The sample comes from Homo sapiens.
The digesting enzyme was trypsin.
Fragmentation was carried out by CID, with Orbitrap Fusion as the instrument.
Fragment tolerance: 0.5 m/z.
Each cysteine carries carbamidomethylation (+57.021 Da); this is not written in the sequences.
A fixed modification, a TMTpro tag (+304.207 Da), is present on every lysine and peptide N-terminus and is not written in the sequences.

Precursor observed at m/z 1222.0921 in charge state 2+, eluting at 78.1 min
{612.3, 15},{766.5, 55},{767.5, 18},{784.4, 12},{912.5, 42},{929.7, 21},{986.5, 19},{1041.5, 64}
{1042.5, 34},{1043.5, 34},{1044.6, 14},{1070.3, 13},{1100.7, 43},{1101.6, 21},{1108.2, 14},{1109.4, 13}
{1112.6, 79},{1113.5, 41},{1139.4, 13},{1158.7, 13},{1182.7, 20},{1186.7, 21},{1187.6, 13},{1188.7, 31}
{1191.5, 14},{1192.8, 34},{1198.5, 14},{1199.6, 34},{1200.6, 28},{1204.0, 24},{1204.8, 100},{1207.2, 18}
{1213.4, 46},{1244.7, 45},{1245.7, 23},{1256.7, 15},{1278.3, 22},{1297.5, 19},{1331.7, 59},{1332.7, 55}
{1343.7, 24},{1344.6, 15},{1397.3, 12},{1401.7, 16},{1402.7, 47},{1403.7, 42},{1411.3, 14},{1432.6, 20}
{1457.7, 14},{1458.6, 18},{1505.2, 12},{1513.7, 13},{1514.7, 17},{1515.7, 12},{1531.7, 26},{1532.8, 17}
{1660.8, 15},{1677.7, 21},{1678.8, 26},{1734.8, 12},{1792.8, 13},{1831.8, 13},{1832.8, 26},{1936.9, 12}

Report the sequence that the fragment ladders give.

Precursor: m/z 1222.0921; charge: 2+; neutral mass: 2442.170 Da.

Here is the y series, read from the C-terminus and starting from water plus a proton (19.018):
y 766.5: +747.5 = a stretch that the mass alone does not identify
y 929.7: +163.2 = Y
y 986.5: +56.8 = G
y 1100.7: +114.2 = possibly N, or G + G
y 1244.7: +144.0 = a gap consistent with G + S
y 1331.7: +87.0 = S
y 1402.7: +71.0 = A
y 1531.7: +129.0 = E
y 1660.8: +129.1 = E
y 1831.8: +171.0 = a gap consistent with G + N
Gap from the last y ion to MH+: 611.4 = a gap consistent with C(+57.02) + F, or C(+57.02) + M(+15.99), after taking off the terminal +304.21

b series, N-terminal end first, starting from the mass of a proton (1.007):
b 612.3: +611.3 = a gap consistent with C(+57.02) + F, or C(+57.02) + M(+15.99), after taking off the terminal +304.21
b 912.5: +300.2 = a gap consistent with H + Y, or N + W
b 1041.5: +129.0 = E
b 1112.6: +71.1 = A
b 1199.6: +87.0 = S
b 1256.7: +57.1 = G
b 1343.7: +87.0 = S
b 1457.7: +114.0 = possibly N, or G + G
b 1514.7: +57.0 = G
b 1677.7: +163.0 = Y
b 1734.8: +57.1 = G
Beyond the last b ion, up to the whole peptide (MH+, less water): 690.4 = a stretch that the mass alone does not identify

Putting the steps together: {611.3}{171.0}EEASGS{114.0}GYG{690.4}. This is not a full sequence.

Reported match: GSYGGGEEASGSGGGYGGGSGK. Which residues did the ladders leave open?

611.3: (tmtpro)-GSY, 611.324 by calculation
171.0: GGG, 171.064 by calculation
114.0: GG, 114.043 by calculation
690.4: GGSGK(tmtpro), 690.399 by calculation
Peptide mass: 2442.154 Da (calculated).

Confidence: 99%
Peaks accounted for:
y6 766.5
y7 +Y 929.7
y8 +G 986.5
y10 +GG 1100.7
y12 +GS 1244.7
y13 +S 1331.7
y14 +A 1402.7
y15 +E 1531.7
y16 +E 1660.8
y19 +GGG 1831.8
b3 +GSY 612.3
b7 912.5
b8 +E 1041.5
b9 +A 1112.6
b10 +S 1199.6
b11 +G 1256.7
b12 +S 1343.7
b14 +GG 1457.7
b15 +G 1514.7
b16 +Y 1677.7
b17 +G 1734.8
y15-H2O 1513.7
precursor-H2O++ 1213.4
y6 iso1 767.5
b8 iso1 1042.5
y10 iso1 1101.6
b9 iso1 1113.5
b10 iso1 1200.6
y12 iso1 1245.7
y13 iso1 1332.7
b12 iso1 1344.6
y14 iso1 1403.7
b15 iso1 1515.7
y15 iso1 1532.8
b16 iso1 1678.8